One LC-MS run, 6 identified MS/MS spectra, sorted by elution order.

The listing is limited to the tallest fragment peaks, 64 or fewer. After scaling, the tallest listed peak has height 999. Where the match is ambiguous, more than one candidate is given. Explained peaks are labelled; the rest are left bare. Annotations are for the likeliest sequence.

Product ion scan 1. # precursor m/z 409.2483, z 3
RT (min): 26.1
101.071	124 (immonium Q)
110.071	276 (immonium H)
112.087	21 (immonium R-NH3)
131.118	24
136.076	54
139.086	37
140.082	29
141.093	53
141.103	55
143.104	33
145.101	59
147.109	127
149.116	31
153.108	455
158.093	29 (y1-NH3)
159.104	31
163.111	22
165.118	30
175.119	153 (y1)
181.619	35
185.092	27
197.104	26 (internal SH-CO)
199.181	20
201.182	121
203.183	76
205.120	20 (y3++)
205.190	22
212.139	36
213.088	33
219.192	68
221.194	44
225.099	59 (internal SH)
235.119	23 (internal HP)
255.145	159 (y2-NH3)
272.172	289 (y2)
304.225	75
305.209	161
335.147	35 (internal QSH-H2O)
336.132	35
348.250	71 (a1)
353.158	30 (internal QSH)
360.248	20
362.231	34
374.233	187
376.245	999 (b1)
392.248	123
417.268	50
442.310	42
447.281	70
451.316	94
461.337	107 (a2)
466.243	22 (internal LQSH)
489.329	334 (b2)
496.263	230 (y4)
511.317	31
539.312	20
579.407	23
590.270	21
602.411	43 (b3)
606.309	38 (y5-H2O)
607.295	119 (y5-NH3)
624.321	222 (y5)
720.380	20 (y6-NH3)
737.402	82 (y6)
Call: [iTRAQ8plex]-ALLQSHPR
P(correct): 99%
Close rivals: n/a
Chemical formula: C47[13C]7H92N17[15N]O14 | Precursor mass error: -1.2 ppm | Share of listed intensity explained: 58% | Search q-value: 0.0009 | Order not fixed by the main ion series: none

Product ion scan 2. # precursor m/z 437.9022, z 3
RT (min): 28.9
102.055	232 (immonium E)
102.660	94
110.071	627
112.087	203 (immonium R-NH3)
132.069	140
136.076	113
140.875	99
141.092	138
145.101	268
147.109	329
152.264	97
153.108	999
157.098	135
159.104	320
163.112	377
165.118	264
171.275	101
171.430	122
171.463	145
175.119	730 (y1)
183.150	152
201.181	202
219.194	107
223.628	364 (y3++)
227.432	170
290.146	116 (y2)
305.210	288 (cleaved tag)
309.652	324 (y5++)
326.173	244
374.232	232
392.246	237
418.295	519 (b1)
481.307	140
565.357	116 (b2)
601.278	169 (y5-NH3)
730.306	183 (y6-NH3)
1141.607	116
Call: [iTRAQ8plex]-LFEGDRDR
P(correct): 99%
Close rivals: n/a
Chemical formula: C49[13C]7H90N17[15N]O18 | Precursor mass error: -2.9 ppm | Share of listed intensity explained: 35% | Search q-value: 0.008 | Order not fixed by the main ion series: G4-D5

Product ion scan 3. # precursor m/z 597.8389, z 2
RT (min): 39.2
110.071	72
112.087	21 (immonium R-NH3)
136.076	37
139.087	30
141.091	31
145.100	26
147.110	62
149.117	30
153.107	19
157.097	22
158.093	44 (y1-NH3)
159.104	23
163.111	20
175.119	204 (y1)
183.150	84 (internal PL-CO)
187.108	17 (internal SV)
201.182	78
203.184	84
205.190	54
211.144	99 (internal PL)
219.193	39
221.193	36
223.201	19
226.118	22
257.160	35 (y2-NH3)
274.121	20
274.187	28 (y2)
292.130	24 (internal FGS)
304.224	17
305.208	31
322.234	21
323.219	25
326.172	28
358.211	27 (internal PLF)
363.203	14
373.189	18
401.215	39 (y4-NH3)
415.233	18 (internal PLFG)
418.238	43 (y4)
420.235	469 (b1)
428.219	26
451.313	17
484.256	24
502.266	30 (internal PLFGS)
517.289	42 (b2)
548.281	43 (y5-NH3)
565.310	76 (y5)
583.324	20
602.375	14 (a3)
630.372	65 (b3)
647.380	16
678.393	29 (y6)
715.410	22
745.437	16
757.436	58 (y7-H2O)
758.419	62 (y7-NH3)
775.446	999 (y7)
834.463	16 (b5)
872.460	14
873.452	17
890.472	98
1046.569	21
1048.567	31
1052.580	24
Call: [iTRAQ8plex]-DPLFGSVR
P(correct): 99%
Close rivals: n/a
Chemical formula: C47[13C]7H87N14[15N]O15 | Precursor mass error: -6.6 ppm | Share of listed intensity explained: 68% | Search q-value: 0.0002 | Order not fixed by the main ion series: none

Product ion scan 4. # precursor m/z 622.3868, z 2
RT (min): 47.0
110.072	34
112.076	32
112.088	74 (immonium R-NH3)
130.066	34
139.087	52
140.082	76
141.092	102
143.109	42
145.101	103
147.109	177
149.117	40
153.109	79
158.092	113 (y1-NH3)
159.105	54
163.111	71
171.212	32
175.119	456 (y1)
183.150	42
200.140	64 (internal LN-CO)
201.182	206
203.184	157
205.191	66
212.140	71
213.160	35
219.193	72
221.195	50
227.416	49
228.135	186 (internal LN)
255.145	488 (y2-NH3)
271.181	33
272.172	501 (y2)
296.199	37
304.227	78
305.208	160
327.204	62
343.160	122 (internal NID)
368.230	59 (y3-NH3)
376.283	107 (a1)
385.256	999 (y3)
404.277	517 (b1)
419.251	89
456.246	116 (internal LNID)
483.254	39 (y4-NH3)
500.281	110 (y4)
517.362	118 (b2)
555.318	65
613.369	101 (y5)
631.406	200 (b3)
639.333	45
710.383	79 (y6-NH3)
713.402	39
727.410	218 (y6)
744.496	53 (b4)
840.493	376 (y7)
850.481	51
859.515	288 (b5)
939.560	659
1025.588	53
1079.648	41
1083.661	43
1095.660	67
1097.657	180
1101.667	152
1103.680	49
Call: [iTRAQ8plex]-VLNIDIPR
P(correct): 99%
Close rivals: n/a
Chemical formula: C49[13C]7H98N15[15N]O15 | Precursor mass error: -1.0 ppm | Share of listed intensity explained: 60% | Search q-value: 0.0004 | Order not fixed by the main ion series: none

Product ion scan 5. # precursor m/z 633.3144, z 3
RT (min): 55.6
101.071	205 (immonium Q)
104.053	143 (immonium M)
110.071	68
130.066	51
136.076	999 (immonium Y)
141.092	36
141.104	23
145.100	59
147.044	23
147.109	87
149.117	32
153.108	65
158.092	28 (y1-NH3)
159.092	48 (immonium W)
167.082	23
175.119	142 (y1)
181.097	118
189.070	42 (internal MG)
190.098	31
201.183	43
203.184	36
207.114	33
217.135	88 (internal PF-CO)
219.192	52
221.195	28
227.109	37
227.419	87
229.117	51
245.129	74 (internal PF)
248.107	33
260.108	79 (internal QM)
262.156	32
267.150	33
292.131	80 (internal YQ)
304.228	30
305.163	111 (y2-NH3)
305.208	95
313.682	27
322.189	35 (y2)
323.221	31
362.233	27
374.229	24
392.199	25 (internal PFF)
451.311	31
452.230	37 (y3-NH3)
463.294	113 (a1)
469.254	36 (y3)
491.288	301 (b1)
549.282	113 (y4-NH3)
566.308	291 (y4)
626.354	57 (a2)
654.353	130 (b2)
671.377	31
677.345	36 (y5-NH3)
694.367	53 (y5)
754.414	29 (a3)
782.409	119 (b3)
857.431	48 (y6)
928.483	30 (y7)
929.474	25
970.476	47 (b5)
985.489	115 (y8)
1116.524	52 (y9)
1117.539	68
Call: [iTRAQ8plex]-WYQMGAYQPFFR
P(correct): 99%
Close rivals: n/a
Chemical formula: C85[13C]7H124N21[15N]O20S | Precursor mass error: -3.9 ppm | Share of listed intensity explained: 72% | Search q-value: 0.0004 | Order not fixed by the main ion series: none

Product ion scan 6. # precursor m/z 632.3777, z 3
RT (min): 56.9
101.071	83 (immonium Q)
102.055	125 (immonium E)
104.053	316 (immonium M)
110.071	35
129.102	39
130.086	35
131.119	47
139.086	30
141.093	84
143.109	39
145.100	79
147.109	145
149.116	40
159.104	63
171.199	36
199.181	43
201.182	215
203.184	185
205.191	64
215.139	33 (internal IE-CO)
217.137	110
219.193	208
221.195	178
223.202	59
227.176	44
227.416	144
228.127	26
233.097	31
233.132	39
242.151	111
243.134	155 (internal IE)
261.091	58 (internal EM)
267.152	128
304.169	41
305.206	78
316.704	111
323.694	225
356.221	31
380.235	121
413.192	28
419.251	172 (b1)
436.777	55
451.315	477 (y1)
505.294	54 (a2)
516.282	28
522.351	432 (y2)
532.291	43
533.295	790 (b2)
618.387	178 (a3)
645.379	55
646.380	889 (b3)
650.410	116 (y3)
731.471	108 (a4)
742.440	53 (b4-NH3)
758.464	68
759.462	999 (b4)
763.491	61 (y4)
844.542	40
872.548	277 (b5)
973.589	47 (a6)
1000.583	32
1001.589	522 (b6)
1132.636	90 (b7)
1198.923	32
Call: [iTRAQ8plex]-NNLLIEMLQAK[iTRAQ8plex]
P(correct): 99%
Close rivals: n/a
Chemical formula: C70[13C]14H147N21[15N]2O23S | Precursor mass error: -3.1 ppm | Share of listed intensity explained: 65% | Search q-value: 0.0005 | Order not fixed by the main ion series: none

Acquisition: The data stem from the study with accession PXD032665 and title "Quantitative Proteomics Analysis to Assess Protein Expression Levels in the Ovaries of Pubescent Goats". Sample origin: Capra hircus. The sample: strain: Anhui white goat; material: ovary; itraq mix: prepubertal and pubertal ovaries. The proteins had been digested by trypsin. What were the spectra measured on? Q Exactive HF.